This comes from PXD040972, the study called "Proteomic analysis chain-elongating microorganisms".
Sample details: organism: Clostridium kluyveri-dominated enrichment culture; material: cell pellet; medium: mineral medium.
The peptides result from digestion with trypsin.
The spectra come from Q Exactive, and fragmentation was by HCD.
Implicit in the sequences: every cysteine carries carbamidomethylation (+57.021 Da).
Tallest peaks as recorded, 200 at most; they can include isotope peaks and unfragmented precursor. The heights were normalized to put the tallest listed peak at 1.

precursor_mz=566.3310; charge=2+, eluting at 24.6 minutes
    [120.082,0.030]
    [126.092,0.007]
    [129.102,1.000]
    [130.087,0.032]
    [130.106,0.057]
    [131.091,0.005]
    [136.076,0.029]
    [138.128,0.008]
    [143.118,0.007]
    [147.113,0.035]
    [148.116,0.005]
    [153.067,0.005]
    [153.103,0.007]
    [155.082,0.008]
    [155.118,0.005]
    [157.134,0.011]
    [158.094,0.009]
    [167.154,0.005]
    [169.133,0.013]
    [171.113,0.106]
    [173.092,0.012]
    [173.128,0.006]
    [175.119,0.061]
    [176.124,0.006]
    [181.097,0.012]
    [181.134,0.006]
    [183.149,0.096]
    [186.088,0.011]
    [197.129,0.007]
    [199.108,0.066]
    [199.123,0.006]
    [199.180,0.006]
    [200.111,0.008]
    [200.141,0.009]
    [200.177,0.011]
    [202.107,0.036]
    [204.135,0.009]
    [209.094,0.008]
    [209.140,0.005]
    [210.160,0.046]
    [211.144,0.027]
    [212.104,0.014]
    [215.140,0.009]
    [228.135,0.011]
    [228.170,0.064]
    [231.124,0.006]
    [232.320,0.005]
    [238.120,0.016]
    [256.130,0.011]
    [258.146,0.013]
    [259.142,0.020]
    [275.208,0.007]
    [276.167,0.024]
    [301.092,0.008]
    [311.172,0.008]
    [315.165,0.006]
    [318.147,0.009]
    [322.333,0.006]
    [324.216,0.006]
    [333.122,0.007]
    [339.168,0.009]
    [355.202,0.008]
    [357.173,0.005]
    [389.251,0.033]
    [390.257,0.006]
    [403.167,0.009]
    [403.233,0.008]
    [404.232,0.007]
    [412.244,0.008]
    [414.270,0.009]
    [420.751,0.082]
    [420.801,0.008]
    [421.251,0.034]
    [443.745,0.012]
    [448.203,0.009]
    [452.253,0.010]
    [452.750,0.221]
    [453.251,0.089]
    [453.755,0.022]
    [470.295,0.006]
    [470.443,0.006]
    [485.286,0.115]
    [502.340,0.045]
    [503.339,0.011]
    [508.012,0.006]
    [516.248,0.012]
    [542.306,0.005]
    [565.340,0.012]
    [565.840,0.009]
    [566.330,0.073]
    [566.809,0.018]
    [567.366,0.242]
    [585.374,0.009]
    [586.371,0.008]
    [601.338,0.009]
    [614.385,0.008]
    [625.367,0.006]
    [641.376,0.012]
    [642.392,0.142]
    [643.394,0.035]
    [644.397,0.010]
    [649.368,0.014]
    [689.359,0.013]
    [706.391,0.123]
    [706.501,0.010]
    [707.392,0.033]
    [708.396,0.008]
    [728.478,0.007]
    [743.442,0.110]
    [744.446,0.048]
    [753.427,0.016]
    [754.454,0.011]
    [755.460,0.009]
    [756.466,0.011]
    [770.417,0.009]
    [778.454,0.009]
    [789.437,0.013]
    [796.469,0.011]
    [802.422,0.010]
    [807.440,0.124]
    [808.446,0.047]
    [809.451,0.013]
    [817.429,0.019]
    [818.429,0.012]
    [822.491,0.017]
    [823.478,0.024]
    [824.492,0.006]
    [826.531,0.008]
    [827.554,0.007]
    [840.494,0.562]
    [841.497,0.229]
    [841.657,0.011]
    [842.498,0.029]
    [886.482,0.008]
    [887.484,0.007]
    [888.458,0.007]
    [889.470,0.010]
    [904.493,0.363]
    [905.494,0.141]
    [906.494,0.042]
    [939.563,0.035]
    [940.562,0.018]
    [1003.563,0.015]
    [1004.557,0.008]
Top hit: KVPTGM[+15.9949]LITR (very high)
Elemental formula: C49H90N14O14S | Theoretical neutral mass: 1130.6482 Da | Mass error: -0.6 ppm | Intensity explained: 55% | Backbone bonds with an ion: 9 of 9 | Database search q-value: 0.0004
Peak identities: 175.119 y1 +R; 276.167 y2 +T; 389.251 y3 +I; 502.340 y4 +L; 649.368 y5 +M[+15.9949]; 706.391 y6 +G; 807.440 y7 +T; 904.493 y8 +P; 452.750 y8++; 1003.563 y9 +V; 228.170 b2 +KV; 158.094 y1-NH3; 259.142 y2-NH3; 585.374 y5-CH4SO; 642.392 y6-CH4SO; 689.359 y6-NH3; 743.442 y7-CH4SO; 789.437 y7-H2O; 840.494 y8-CH4SO; 886.482 y8-H2O; 420.751 y8-CH4SO++; 443.745 y8-H2O++; 939.563 y9-CH4SO; 210.160 b2-H2O; 211.144 b2-NH3; 200.177 a2; 566.330 precursor++; 238.120 int(PTG-H2O); 256.130 int(PTG); 318.147 int(GM[+15.9949]L); 403.167 int(PTGM[+15.9949]); 516.248 int(PTGM[+15.9949]L); 176.124 y1 isotope; 390.257 y3 isotope; 421.251 y8-CH4SO++ isotope; 453.251 y8++ isotope; 453.755 y8++ 2nd isotope; 503.339 y4 isotope; 643.394 y6-CH4SO isotope; 644.397 y6-CH4SO 2nd isotope; 707.392 y6 isotope; 708.396 y6 2nd isotope; 744.446 y7-CH4SO isotope; 808.446 y7 isotope; 809.451 y7 2nd isotope; 841.497 y8-CH4SO isotope; 842.498 y8-CH4SO 2nd isotope; 887.484 y8-H2O isotope; 905.494 y8 isotope; 906.494 y8 2nd isotope; 940.562 y9-CH4SO isotope